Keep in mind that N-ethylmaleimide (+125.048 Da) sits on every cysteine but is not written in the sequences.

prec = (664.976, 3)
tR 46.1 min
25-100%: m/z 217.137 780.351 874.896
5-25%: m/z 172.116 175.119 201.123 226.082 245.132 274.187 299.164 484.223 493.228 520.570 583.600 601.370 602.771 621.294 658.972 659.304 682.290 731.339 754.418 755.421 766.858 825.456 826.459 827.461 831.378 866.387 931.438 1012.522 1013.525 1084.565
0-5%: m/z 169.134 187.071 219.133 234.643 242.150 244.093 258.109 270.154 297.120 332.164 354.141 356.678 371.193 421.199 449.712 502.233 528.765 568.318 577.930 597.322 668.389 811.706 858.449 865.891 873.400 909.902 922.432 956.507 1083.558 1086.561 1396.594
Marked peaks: {"175.12": "y1", "234.64": "y3++", "597.32": "y4", "299.16": "y4++", "356.68": "y5++", "421.20": "y6++", "602.77": "y9++", "731.34": "y11++", "766.86": "y12++", "831.38": "y13++", "874.90": "y14++", "583.60": "y14+++", "931.44": "y15++", "621.29": "y15+++", "245.13": "b2", "332.16": "b3", "1396.59": "b12", "909.90": "b15++", "865.89": "y14-H2O++", "866.39": "y14-NH3++", "922.43": "y15-H2O++", "217.14": "a2", "658.97": "p-H2O+++", "659.30": "p-NH3+++", "201.12": "LS internal"}
Proposed sequence: MLSEAEKYAEEDERHR
ID confidence: very high
Molecular formula: C82H129N25O31S | Matched intensity: 61% | Source protein: Heat shock protein 68 (Hsp68, O97125) | Protein positions: 516-531 | Species: Drosophila melanogaster | Neutral mass: 1991.906 Da

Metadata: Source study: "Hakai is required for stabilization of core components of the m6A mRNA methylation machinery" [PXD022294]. The sample derives from Drosophila melanogaster. Sample conditions: strain: S2R+; material: cells; silac mix: Hakai knockdown (heavy) vs lacZ control knockdown (light), forward. Protein digestion was performed with trypsin. For these measurements the instrument was Q Exactive Plus and fragmentation was done by HCD.